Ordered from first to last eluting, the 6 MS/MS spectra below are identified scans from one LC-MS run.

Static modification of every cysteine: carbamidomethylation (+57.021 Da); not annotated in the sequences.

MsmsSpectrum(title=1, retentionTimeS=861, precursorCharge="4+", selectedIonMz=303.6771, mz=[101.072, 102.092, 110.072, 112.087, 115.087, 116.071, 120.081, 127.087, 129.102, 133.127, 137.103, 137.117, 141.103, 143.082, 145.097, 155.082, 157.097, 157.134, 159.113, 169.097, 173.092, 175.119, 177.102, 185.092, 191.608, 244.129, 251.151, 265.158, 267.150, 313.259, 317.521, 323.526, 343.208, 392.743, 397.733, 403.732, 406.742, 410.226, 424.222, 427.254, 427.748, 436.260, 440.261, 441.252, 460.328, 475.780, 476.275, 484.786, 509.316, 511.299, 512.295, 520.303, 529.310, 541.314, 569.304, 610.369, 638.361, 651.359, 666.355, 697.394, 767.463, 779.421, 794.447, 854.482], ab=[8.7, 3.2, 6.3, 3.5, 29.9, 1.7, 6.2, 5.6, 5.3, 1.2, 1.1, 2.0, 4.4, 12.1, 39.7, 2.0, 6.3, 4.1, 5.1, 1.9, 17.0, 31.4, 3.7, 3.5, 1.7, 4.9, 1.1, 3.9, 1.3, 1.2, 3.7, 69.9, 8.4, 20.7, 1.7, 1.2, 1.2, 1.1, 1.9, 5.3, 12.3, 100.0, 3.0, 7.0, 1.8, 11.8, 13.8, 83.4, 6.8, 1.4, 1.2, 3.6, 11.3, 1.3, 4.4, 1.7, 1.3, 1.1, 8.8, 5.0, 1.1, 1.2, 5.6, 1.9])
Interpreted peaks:
- 175.119: y1 +R
- 529.310: y4 +PEK
- 265.158: y4^2
- 343.208: y5^2 +R
- 392.743: y6^2 +V
- 436.260: y7^2 +S
- 484.786: y8^2 +P
- 323.526: y8^3
- 520.303: y9^2 +A
- 173.092: b2 +TA
- 244.129: b3 +A
- 511.299: y4-H2O
- 854.482: y7-NH3
- 427.254: y7-H2O^2
- 427.748: y7-NH3^2
- 475.780: y8-H2O^2
- 476.275: y8-NH3^2
- 155.082: b2-H2O
- 666.355: b7-NH3
- 145.097: a2
- 115.087: int(AA-CO)
- 141.103: int(AP-CO)
- 143.082: int(AA)
- 157.097: int(PS-CO)
- 169.097: int(AP)
- 185.092: int(PS)
- 440.261: int(PSVR)
- 112.087: immonium R-NH3
ID: TAAPSVRPEKR
Assignment confidence: high
PTMs: none
Theoretical neutral mass: 1210.6782 Da
Precursor mass error: +0.9 ppm
Species: Homo sapiens

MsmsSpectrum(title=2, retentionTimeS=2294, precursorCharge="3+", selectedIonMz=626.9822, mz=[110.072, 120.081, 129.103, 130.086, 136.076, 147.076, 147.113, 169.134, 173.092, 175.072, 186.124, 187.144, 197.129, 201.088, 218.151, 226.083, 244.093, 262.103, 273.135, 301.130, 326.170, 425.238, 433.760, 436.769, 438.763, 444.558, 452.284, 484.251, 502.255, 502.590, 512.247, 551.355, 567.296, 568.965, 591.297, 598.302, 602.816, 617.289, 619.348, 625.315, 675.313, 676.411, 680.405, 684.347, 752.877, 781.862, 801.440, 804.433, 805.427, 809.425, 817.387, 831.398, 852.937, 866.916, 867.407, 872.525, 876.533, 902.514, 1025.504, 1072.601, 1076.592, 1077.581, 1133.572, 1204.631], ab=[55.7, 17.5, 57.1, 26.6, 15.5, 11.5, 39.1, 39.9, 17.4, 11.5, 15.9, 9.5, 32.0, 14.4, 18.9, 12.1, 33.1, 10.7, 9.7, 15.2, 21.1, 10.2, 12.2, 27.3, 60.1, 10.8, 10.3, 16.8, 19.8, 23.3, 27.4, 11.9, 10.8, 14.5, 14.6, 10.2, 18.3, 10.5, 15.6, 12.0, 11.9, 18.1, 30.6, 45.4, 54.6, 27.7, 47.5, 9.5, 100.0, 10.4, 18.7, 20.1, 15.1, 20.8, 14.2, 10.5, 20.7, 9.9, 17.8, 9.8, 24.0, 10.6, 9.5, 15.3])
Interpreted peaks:
- 147.113: y1 +K
- 218.151: y2 +A
- 902.514: y8
- 567.296: y10^2 +AC
- 1204.631: y11 +A
- 602.816: y11^2
- 684.347: y12^2 +Y
- 752.877: y13^2 +H
- 809.425: y14^2 +L
- 852.937: y15^2 +S
- 175.072: b2 +SS
- 262.103: b3 +S
- 512.247: b5 +LH
- 675.313: b6 +Y
- 817.387: b8 +AA
- 781.862: b14^2
- 831.398: b15^2 +V
- 866.916: b16^2 +A
- 129.103: y1-H2O
- 130.086: y1-NH3
- 244.093: b3-H2O
- 147.076: a2
- 484.251: a5
- 110.072: immonium H
- 120.081: immonium F
- 136.076: immonium Y
ID: SSSLHYAACFGRPQVAK
Assignment confidence: high
PTMs: only the fixed ones
Theoretical neutral mass: 1877.9207 Da
Precursor mass error: +2.2 ppm
Species: Homo sapiens

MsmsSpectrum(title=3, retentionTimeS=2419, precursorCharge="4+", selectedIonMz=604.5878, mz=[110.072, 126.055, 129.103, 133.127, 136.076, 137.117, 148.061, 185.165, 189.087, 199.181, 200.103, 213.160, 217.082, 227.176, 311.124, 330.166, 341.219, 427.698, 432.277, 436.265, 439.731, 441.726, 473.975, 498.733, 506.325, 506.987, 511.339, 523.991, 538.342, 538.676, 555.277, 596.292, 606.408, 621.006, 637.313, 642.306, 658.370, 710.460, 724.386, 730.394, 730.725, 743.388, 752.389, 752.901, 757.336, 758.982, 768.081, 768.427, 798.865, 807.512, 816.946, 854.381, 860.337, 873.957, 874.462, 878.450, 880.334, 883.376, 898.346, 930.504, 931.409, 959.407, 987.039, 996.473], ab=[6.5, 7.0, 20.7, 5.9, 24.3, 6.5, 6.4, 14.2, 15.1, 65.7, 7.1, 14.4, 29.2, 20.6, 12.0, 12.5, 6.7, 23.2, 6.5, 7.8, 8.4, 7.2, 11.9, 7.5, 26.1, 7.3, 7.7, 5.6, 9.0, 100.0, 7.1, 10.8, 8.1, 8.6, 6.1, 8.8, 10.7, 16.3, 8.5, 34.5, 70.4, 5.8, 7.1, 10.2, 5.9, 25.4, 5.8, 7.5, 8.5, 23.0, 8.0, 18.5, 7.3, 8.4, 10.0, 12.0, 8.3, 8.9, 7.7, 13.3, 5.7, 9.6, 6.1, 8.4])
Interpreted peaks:
- 511.339: y4
- 752.389: y13^2
- 873.957: y15^2 +DK
- 930.504: y16^2 +L
- 987.039: y17^2 +I
- 658.370: y17^3
- 730.394: y19^3 +SE
- 768.081: y20^3 +I
- 227.176: b2 +LI
- 129.103: y1-H2O
- 743.388: y13-H2O^2
- 199.181: a2
- 330.166: int(ISE)
- 110.072: immonium H
- 730.725: y19^3+i
- 874.462: y15^2+i
ID: LISEILDKPHEASKLDDHVKK
Assignment confidence: fairly high
PTMs: none
Theoretical neutral mass: 2414.3169 Da
Precursor mass error: +2.1 ppm
Species: Homo sapiens

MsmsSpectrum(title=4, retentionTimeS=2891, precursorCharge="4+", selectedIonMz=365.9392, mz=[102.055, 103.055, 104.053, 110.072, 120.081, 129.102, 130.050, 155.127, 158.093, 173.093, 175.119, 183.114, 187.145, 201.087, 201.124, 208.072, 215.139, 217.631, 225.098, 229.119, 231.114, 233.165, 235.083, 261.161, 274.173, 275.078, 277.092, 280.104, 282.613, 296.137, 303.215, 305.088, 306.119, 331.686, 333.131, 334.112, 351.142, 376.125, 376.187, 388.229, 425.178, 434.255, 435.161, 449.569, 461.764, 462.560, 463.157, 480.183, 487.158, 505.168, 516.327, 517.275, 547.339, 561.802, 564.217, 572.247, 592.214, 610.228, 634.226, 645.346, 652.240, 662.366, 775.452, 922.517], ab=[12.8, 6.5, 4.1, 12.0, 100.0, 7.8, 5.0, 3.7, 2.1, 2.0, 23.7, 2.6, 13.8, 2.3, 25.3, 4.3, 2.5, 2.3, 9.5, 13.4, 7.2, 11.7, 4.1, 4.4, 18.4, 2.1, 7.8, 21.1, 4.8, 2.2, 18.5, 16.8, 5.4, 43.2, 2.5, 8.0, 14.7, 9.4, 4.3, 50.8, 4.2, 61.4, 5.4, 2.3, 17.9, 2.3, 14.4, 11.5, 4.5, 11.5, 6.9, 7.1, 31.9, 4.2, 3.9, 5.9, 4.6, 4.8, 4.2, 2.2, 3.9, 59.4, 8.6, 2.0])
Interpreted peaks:
- 175.119: y1 +R
- 303.215: y2 +K
- 434.255: y3 +M
- 217.631: y3^2
- 547.339: y4 +I
- 274.173: y4^2
- 662.366: y5 +D
- 331.686: y5^2
- 775.452: y6 +L
- 388.229: y6^2
- 922.517: y7 +F
- 461.764: y7^2
- 561.802: y9^2 +AE
- 449.569: y11^3 +SH
- 158.093: y1-NH3
- 645.346: y5-NH3
- 517.275: y8-H2O^2
- 173.093: int(AE-CO)
- 201.087: int(AE)
- 201.124: int(LD-CO)
- 225.098: int(SH)
- 229.119: int(LD)
- 233.165: int(FL-CO)
- 261.161: int(FL)
- 296.137: int(SHA)
- 376.187: int(FLD)
- 425.178: int(SHAE)
- 102.055: immonium E
- 104.053: immonium M
- 110.072: immonium H
- 120.081: immonium F
ID: NSHAEFLDIMKR
Assignment confidence: high
PTMs: none
Theoretical neutral mass: 1459.7242 Da
Precursor mass error: +2.4 ppm
Species: Homo sapiens

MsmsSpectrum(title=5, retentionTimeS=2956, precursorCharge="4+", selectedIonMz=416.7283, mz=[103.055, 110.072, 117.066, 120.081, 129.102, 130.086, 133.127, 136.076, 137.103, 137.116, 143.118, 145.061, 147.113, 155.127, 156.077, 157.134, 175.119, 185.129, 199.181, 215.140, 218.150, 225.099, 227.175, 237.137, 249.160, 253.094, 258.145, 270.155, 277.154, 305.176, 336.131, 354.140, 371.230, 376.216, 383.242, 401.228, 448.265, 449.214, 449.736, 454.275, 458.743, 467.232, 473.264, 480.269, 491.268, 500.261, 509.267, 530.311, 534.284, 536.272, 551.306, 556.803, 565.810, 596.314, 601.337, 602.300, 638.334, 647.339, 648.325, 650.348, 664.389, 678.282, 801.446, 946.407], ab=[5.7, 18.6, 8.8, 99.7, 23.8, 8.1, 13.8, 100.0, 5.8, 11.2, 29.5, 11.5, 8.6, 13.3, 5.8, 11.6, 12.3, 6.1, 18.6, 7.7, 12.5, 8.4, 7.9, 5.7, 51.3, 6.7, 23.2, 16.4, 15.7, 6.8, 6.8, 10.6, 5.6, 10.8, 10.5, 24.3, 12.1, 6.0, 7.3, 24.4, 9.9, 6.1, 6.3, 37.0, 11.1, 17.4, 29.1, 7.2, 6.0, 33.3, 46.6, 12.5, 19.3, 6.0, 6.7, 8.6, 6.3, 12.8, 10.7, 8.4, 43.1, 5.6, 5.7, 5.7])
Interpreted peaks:
- 175.119: y1 +R
- 480.269: y4 +PHA
- 551.306: y5 +A
- 664.389: y6 +I
- 801.446: y7 +H
- 401.228: y7^2
- 458.743: y8^2 +N[Deamidated]
- 509.267: y9^2 +T
- 565.810: y10^2 +L
- 647.339: y11^2 +Y
- 145.061: b2 +SG
- 258.145: b3 +L
- 371.230: b4 +I
- 500.261: y9-H2O^2
- 556.803: y10-H2O^2
- 638.334: y11-H2O^2
- 117.066: a2
- 157.134: int(IA-CO)
- 185.129: int(IA)
- 199.181: int(LI-CO)
- 215.140: int(LT)
- 225.099: int(N[Deamidated]H-CO)
- 227.175: int(LI)
- 249.160: int(IY-CO)
- 253.094: int(N[Deamidated]H)
- 277.154: int(IY)
- 336.131: int(TN[Deamidated]H-H2O)
- 354.140: int(TN[Deamidated]H)
- 110.072: immonium H
- 136.076: immonium Y
ID: SGLIYLTN[Deamidated]HIAPHAR
Assignment confidence: high
PTMs: deamidation on N8
Theoretical neutral mass: 1662.8842 Da
Precursor mass error: -0.1 ppm
Species: Homo sapiens

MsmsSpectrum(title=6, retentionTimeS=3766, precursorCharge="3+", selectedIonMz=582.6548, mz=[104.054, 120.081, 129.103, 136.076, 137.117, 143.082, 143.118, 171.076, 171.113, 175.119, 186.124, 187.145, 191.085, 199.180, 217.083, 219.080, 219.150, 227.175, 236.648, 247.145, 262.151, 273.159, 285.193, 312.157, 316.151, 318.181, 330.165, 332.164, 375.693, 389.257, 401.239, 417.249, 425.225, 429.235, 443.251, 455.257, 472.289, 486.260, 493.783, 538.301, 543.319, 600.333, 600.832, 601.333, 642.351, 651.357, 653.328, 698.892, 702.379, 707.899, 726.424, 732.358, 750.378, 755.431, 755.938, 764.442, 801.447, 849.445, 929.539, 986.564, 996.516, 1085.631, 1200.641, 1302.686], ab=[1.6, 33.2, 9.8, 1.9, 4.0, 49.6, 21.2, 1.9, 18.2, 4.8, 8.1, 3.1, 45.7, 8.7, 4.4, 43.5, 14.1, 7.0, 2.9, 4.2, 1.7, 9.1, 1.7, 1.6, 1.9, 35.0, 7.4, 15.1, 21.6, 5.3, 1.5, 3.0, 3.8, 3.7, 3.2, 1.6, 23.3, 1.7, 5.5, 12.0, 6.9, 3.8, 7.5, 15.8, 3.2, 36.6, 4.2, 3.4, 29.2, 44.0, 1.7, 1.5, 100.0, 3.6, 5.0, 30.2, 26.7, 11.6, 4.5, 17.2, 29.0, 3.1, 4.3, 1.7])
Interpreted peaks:
- 175.119: y1 +R
- 262.151: y2 +S
- 472.289: y4 +PI
- 236.648: y4^2
- 601.333: y5 +E
- 702.379: y6 +T
- 801.447: y7 +V
- 929.539: y8 +K
- 986.564: y9 +G
- 493.783: y9^2
- 1085.631: y10 +V
- 543.319: y10^2
- 600.832: y11^2 +D
- 651.357: y12^2 +T
- 707.899: y13^2 +L
- 764.442: y14^2 +I
- 219.080: b2 +SM
- 332.164: b3 +I
- 455.257: y4-NH3
- 642.351: y12-H2O^2
- 698.892: y13-H2O^2
- 755.431: y14-H2O^2
- 191.085: a2
- 186.124: int(GK)
- 199.180: int(IL-CO)
- 217.083: int(TD)
- 227.175: int(IL)
- 285.193: int(VGK)
- 312.157: int(LTD-H2O)
- 316.151: int(TDV)
- 330.165: int(LTD)
- 429.235: int(LTDV)
- 443.251: int(ILTD)
- 104.054: immonium M
- 755.938: y14-H2O^2+i
ID: SMILTDVGKVTEPISR
Assignment confidence: high
PTMs: none
Theoretical neutral mass: 1744.9393 Da
Precursor mass error: +1.9 ppm
Species: Homo sapiens

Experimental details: Material from Homo sapiens was analysed. Triplex SILAC-labelled cells treated with DMSO or lenalidomide; lysates digested, either anti-K-ε-GG (diGly) peptide enrichment or whole proteome; basic reversed-phase fractionation; LC-MS/MS on Q Exactive. Recorded for this sample: extract: whole proteome; method: triplex SILAC (light/medium/heavy), basic reversed-phase fractionation, Q Exactive; silac mix: light DMSO, medium lenalidomide 1 uM, heavy lenalidomide 10 uM; fraction: 11. Cleaved with trypsin. Tandem mass spectra were obtained by HCD.